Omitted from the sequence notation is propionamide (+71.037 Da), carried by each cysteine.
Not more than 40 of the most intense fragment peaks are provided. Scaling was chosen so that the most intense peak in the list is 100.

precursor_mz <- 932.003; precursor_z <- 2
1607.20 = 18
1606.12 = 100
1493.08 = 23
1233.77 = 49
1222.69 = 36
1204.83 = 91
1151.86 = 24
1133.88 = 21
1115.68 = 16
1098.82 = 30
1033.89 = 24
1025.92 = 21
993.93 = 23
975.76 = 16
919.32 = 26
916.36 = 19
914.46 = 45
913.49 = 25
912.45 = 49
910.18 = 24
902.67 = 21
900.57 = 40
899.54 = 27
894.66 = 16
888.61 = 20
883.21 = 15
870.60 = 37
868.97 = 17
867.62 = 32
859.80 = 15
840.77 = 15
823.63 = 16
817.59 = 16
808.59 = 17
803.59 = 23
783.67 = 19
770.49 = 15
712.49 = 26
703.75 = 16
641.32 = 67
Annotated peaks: 641.32 (y8); 712.49 (y9); 783.67 (y10); 870.60 (y11); 1493.08 (y19); 823.63 (b10); 894.66 (b11); 993.93 (b12); 1151.86 (b14); 1222.69 (b15); 1606.12 (b20); 975.76 (b12-H2O); 1133.88 (b14-H2O); 1204.83 (b15-H2O); 1607.20 (b20 iso1)
Best hit: LASVPAGGAVAVSAAPGSAAPAA, fairly high
Chemical formula: C81H135N23O27
Calculated monoisotopic mass: 1861.9898 Da
Bonds covered: 8 of 22
Protein match: Large ribosomal subunit protein P2 (RPLP2, P05387)
Residues: 62-84

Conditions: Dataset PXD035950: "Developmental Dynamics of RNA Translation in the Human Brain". Sample species: Homo sapiens. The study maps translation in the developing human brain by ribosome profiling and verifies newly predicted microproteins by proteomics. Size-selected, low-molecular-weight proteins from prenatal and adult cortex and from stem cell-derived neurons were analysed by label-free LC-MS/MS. Conditions of this sample: material: neurons. Digestion enzyme: trypsin. Acquired on LTQ Orbitrap Velos with CID. Fragment tolerance: 0.5 m/z.